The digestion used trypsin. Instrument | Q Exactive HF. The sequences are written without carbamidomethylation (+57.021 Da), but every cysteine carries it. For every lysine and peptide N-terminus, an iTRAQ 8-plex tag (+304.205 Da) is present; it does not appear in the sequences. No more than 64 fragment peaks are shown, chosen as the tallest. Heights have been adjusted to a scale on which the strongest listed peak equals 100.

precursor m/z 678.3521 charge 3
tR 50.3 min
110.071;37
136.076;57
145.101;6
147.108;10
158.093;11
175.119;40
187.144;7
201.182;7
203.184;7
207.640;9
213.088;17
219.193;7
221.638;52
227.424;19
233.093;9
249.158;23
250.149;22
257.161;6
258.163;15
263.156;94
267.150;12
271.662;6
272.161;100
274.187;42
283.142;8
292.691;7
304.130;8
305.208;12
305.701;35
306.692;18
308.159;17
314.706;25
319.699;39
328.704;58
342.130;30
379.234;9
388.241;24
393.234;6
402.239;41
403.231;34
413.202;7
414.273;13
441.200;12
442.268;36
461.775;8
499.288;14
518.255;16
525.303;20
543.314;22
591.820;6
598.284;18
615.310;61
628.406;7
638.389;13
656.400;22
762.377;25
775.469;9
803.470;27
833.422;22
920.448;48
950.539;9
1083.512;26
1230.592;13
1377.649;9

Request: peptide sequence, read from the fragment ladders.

The 3+ precursor ion, m/z 678.3521, has neutral mass 2032.034 Da.

Beginning at water plus a proton (19.018), read the y ions from the C-terminus:
y1 175.119: +156.101 = R
y2 274.187: +99.068 = V
y3 403.231: +129.044 = E
y4 518.255: +115.024 = D
y5 615.310: +97.055 = P
y6 762.377: +147.067 = F
y7 833.422: +71.045 = A
y8 920.448: +87.026 = S
y9 1083.512: +163.064 = Y
y10 1230.592: +147.080 = F
y11 1377.649: +147.057 = F
From the last y ion up to MH+: 655.39 = a stretch that the mass alone does not identify

From a start of one proton (1.007), the b ions read from the N-terminal end:
b1 442.268: +441.261 = H with the terminal +304.21
b2 543.314: +101.046 = T
b3 656.400: +113.086 = L/I
b4 803.470: +147.070 = F
b5 950.539: +147.069 = F

The match is the peptide HTLFFYSAFPDEVR. Its calculated mass is 2032.036 Da. Telling L from I takes more than these masses.

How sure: confident
Peak identities:
- y1, 175.119
- y2, 274.187
- y3, 403.231
- y4, 518.255
- y5, 615.310
- y5²⁺, 308.159
- y6, 762.377
- y7, 833.422
- y8, 920.448
- y9, 1083.512
- y10, 1230.592
- y11, 1377.649
- b1, 442.268
- b1²⁺, 221.638
- b2, 543.314
- b2²⁺, 272.161
- b3, 656.400
- b3²⁺, 328.704
- b4, 803.470
- b4²⁺, 402.239
- b5, 950.539
- y1-NH3, 158.093
- y2-NH3, 257.161
- y5-NH3, 598.284
- b2-H2O, 525.303
- b2-H2O²⁺, 263.156
- b3-H2O, 638.389
- b3-H2O²⁺, 319.699
- b4-H2O²⁺, 393.234
- b7-H2O²⁺, 591.820
- a1, 414.273
- a3, 628.406
- int PD, 213.088
- int PDE, 342.130
- int PDEV, 441.200
- imm(H), 110.071
- imm(Y), 136.076